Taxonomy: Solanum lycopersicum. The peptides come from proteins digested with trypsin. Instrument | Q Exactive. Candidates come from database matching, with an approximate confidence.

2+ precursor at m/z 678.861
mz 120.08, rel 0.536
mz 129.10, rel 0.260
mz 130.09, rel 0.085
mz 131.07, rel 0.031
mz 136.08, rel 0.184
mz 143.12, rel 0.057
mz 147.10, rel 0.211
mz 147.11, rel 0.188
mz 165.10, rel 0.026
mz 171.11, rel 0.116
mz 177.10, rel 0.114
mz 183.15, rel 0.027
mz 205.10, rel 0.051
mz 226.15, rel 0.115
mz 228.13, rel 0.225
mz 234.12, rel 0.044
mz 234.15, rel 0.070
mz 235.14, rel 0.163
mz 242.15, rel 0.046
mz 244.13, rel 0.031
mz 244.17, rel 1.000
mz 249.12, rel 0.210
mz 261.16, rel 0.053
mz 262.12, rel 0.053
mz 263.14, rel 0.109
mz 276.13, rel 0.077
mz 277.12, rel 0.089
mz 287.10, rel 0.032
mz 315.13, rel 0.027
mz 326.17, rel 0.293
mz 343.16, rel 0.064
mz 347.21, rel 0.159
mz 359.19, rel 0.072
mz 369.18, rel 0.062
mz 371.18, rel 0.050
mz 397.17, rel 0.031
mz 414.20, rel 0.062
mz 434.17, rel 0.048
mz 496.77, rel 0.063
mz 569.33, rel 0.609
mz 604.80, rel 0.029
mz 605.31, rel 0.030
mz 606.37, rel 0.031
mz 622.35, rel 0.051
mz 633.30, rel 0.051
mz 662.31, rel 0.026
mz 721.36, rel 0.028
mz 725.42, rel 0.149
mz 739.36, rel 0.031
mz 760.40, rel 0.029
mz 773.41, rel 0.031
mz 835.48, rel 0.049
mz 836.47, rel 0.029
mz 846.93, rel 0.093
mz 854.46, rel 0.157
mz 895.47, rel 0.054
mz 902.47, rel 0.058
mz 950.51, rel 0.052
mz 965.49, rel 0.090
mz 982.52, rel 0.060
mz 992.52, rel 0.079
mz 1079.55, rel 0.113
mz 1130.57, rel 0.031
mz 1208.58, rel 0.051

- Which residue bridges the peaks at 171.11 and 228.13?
  The distance between the peaks is 57.02, which fits the residue mass of glycine (G), 57.02.

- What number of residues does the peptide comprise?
  The peptide is 13 residues long.

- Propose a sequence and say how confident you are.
  #1 LGGFQEGVPIDPK: 99%

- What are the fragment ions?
  244.17 is y2; 569.33 is y5; 120.08 is immonium F; 326.17 is int(PID); 129.10 is y1-H2O; 228.13 is b3; 147.11 is y1; 854.46 is y8; 725.42 is y7; 171.11 is b2; 226.15 is y2-H2O; 177.10 is int(GF-CO); 965.49 is y9-NH3; 130.09 is y1-NH3; 276.13 is int(FQ); 359.19 is y3; 414.20 is int(QEGV); 982.52 is y9; 143.12 is a2; 262.12 is int(GGF); 205.10 is int(GF); 315.13 is int(QEG)

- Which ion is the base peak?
  Assignment for m/z 244.17: y2, i.e. the last 2 residues (PK), charge 1+.

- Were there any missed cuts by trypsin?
  No missed cleavages.

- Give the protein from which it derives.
  acetyl-CoA carboxytransferase (LOC101256513, A0A3Q7HZ02), residues 406 to 418.